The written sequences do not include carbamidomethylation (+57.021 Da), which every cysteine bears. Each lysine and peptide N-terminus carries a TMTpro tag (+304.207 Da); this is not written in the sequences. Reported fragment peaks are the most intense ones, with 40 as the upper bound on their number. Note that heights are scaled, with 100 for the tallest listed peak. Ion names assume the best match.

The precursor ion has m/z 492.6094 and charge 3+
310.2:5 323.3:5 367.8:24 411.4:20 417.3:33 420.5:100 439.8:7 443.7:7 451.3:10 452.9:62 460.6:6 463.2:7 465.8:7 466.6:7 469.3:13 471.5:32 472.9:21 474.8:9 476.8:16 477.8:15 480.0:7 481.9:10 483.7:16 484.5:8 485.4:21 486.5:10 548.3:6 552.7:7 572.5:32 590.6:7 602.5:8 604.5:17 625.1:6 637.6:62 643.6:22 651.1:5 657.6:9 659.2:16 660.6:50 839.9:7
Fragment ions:
485.4: y4
572.5: y5 +S
643.6: y6 +A
420.5: y8^2 +PV
637.6: b4
417.3: b6^2 +PV
452.9: b7^2 +A
411.4: y8-H2O^2
451.3: a2
Proposed peptides:
  SSSAPVASPNVR | good, 90%
Formula: C56[13C]7H107N17[15N]2O21
Theoretical neutral mass: 1474.8064 Da
Share of listed intensity explained: 49%
Backbone bonds with an ion: 4 of 11
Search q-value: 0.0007
Precursor neutral mass: 1474.806 Da
Residues whose order the peaks leave open: S1-A4, P5-V6, P9-R12

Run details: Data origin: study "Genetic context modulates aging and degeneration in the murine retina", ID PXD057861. Species of origin: Mus musculus. Protein digestion was performed with trypsin. The fragmentation method was CID, and the measurements were made on Orbitrap Eclipse. MS2 resolution: low (0.5 m/z tolerance).